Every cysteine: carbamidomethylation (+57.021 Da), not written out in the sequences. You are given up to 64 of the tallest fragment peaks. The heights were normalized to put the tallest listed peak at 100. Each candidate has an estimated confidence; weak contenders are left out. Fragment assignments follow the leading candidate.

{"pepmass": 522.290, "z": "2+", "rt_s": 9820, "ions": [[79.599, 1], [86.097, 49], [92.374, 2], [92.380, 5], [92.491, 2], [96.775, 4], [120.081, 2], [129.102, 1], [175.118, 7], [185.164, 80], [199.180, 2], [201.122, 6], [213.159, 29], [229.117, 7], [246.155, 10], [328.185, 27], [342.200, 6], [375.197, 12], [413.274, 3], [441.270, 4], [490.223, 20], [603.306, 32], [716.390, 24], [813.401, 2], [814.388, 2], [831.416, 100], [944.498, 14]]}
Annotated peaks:
  831.416 y7
  185.164 a2
  86.097 imm L/I
  603.306 y5
  213.159 b2
  328.185 b3
  716.390 y6
  490.223 y4
  944.498 y8
  375.197 y3
  246.155 y2
  229.117 internal LD
  175.118 y1
  201.122 internal LD-CO
  342.200 internal LDL
  441.270 b4
  413.274 a4
  814.388 y7-NH3
  813.401 y7-H2O
Proposed peptides:
- VLDLLDEAR (0.70)
- VIDLLDEAR (0.25)
Leucine and isoleucine cannot be told apart here.
Observed mass: 1042.565 Da

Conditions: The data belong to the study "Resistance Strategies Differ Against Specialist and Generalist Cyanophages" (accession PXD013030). The sample: organism: Synechococcus; treatment: cyanophage infection. Peptides were produced with trypsin as the protease. Fragmentation: HCD; instrument: Q Exactive.